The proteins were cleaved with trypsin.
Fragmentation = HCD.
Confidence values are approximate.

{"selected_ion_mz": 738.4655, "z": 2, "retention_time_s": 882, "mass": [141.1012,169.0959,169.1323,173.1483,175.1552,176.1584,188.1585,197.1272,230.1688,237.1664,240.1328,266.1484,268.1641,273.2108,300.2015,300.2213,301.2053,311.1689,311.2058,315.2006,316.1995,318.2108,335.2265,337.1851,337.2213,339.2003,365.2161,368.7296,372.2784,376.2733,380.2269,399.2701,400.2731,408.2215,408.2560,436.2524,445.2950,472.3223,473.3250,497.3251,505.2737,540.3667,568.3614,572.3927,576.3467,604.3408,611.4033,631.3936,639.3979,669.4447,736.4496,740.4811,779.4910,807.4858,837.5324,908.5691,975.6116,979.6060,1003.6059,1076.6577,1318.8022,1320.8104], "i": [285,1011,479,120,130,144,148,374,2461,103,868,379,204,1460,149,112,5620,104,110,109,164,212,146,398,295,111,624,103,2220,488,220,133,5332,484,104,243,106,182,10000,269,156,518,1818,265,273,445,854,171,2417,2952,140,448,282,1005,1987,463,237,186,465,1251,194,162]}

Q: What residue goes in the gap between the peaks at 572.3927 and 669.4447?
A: gap=97.0520; residue=proline (P); residue mass=97.0528

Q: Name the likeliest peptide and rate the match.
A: (tmt)-AVPAAPAPVPK(tmt)
Chance of being right: 0.99
Not ruled out: none found

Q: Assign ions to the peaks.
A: 141.10 = int. PA-CO; 169.10 = int. PA; 169.13 = int. VP-CO; 197.13 = int. VP; 230.17 = intact tag; 240.13 = int. PAA; 266.15 = int. PAP; 268.16 = int. VPA; 273.21 = a1+; 301.21 = b1+; 311.17 = int. AAPA; 337.19 = int. PAAP; 339.20 = int. VPAA; 365.22 = int. PAPV; 372.28 = a2+; 376.27 = y1+; 400.27 = b2+; 408.22 = int. PAAPA; 473.33 = y2+; 497.33 = b3+; 505.27 = int. PAAPAP; 540.37 = a4+; 568.36 = b4+; 572.39 = y3+; 611.40 = a5+; 639.40 = b5+; 669.44 = y4+; 736.45 = b6+; 740.48 = y5+; 779.49 = a7+; 807.49 = b7+; 837.53 = y6+; 908.57 = y7+; 975.61 = a9+; 979.61 = y8+; 1003.61 = b9+; 1076.66 = y9+

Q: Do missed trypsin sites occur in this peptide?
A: None were missed.

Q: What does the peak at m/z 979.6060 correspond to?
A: The m/z 979.6060 peak is y8+, meaning the last 8 residues (AAPAPVPK), charge 1+.

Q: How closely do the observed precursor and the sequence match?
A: From the calculated m/z, 738.4711, an error of -7.6 ppm follows.